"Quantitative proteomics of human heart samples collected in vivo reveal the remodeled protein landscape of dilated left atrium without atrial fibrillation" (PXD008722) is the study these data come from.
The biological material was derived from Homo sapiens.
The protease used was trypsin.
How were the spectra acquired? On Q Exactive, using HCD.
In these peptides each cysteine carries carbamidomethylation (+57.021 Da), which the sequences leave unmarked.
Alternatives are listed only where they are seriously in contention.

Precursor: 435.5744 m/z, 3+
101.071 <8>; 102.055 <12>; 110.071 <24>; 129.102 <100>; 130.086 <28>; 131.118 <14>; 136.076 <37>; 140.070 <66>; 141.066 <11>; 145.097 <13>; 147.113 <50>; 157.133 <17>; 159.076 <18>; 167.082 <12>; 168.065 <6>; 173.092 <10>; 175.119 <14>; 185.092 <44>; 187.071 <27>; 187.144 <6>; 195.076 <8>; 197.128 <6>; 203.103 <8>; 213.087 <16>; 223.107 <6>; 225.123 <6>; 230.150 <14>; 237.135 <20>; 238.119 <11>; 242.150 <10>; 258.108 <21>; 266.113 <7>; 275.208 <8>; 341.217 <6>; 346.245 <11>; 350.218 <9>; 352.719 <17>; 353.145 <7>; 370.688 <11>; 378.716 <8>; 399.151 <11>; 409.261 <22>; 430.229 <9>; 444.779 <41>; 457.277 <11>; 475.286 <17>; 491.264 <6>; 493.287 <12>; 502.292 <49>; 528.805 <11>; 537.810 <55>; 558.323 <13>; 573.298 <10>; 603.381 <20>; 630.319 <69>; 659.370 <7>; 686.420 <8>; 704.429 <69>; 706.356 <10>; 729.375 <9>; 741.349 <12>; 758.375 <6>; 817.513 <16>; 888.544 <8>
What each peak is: 147.113 y1; 275.208 y2; 346.245 y3; 475.286 y4; 603.381 y5; 704.429 y6; 352.719 y6^2; 817.513 y7; 409.261 y7^2; 888.544 y8; 444.779 y8^2; 502.292 y9^2; 537.810 y10^2; 129.102 y1-H2O; 130.086 y1-NH3; 457.277 y4-H2O; 686.420 y6-H2O; 493.287 y9-H2O^2; 528.805 y10-H2O^2; 213.087 b2-H2O; 399.151 b4-H2O; 102.055 a1; 203.103 a2; 145.097 internal TA-CO; 159.076 internal AD-CO; 173.092 internal TA; 187.071 internal AD; 230.150 internal TK; 258.108 internal ADA; 430.229 internal TKEA
Possible sequences:
- ETADAITKEAKK (confidence 0.99)
Modifications: none
Explained intensity: 58%
Cleavages seen: 10 of 11
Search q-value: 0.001
Stretches of unproven order: E1-T2